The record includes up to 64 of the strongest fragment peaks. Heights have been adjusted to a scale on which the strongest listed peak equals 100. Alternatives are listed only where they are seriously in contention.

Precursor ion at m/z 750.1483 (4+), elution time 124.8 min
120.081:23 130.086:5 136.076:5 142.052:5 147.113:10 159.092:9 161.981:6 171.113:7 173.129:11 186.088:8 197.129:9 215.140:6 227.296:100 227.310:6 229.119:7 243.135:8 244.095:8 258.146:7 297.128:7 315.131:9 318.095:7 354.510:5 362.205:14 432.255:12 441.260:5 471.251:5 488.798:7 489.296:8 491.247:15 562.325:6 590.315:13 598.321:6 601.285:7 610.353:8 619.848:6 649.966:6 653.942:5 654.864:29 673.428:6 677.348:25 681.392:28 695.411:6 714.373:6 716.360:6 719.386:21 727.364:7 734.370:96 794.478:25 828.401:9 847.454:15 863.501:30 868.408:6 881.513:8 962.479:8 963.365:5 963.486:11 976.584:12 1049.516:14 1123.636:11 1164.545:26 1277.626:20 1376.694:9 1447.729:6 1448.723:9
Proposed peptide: VPIAATGAISIENAEIAVLDSDIGSVESQK
P(correct): 99%
PTMs: none | Formula: C129H217N33O48 | Intensity explained: 58% | Backbone bonds with an ion: 19 of 29 | Precursor neutral mass: 2996.564 Da | Order taken from the database: V1-P2, I3-G7, I11-E12, N13-I16, S28-Q29
Peaks accounted for: 130.086 y1-NH3 | 147.113 y1 | 171.113 int. AV | 186.088 int. NA | 197.129 b2 | 215.140 int. IE-CO | 229.119 int. LD | 243.135 int. IE | 244.095 int. EN | 258.146 y2-NH3 | 315.131 int. ENA | 318.095 int. DSD | 362.205 y3 | 491.247 y4 | 590.315 y5 | 610.353 b7 | 677.348 y6 | 681.392 b8 | 716.360 y7-H2O | 734.370 y7 | 794.478 b9 | 847.454 y8 | 863.501 b10-H2O | 881.513 b10 | 962.479 y9 | 976.584 b11-H2O | 1049.516 y10 | 1123.636 b12 | 1164.545 y11 | 1277.626 y12 | 1376.694 y13 | 1447.729 y14 | 1448.723 y14 isotope

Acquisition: Biological source: Arabidopsis thaliana. Recorded for this sample: strain: Col-0; material: seedlings, 7-day-old; extract: streptavidin pull-down of biotinylated proteins, on-bead trypsin digest. Cleaved with trypsin. Acquisition details: instrument Orbitrap Exploris 480, fragmentation HCD.